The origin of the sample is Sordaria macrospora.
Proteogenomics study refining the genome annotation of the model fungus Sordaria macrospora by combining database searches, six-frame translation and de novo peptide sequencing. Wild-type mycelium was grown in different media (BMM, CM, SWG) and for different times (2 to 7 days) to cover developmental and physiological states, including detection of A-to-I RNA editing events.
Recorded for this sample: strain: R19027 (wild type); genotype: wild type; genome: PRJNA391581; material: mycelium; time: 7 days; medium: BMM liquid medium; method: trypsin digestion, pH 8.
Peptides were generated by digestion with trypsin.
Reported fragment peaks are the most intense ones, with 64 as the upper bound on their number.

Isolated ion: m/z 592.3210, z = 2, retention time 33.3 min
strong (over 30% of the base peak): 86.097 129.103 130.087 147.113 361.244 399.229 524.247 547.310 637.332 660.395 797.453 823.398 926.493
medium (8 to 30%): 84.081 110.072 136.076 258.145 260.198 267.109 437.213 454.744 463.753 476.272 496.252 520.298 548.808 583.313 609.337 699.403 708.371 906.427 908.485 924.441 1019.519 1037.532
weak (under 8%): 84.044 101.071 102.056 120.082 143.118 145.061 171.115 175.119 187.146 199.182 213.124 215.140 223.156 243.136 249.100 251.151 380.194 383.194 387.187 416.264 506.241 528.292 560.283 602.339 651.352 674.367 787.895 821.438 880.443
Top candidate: SGLEHIADTLK (0.99)
Modifications: none; Calculated monoisotopic mass: 1182.6245 Da; Error: +2.5 ppm; Explained intensity: 90%; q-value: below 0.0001; Protein match: poly(A)-specific ribonuclease (SMACR_01956, A0A8S8ZN87); Protein positions: 390-400; Protein's organism: Sordaria macrospora; Measured neutral mass: 1182.627 Da; Residues the ladder does not order: none
Matched peaks:
ion	m/z
immonium L/I	86.10
y1+	147.11
y7+	797.45
y5+	547.31
y6+	660.40
y1-H2O+	129.10
y3+	361.24
b5+	524.25
y8+	926.49
y1-NH3+	130.09
b6+	637.33
b8+	823.40
y7++	399.23
b9+	924.44
immonium K-NH3	84.08
b3+	258.15
b9-H2O+	906.43
immonium H	110.07
a5+	496.25
prec-H2O++	583.31
b10-H2O+	1019.52
y2+	260.20
y8-H2O++	454.74
b7+	708.37
y8++	463.75
a6+	609.34
y9++	520.30
y4+	476.27
y10++	548.81
b10+	1037.53
int GLEH	437.21
int EH	267.11
y8-H2O+	908.49
int HI	251.15
int LEH	380.19
b4+	387.19
b2+	145.06
int TL-CO	187.15
int EH-H2O	249.10
int LE	243.14
b5-H2O+	506.24
immonium E-H2O	84.04
int TL	215.14
int GL	171.12
immonium E	102.06
int HI-CO	223.16
int GL-CO	143.12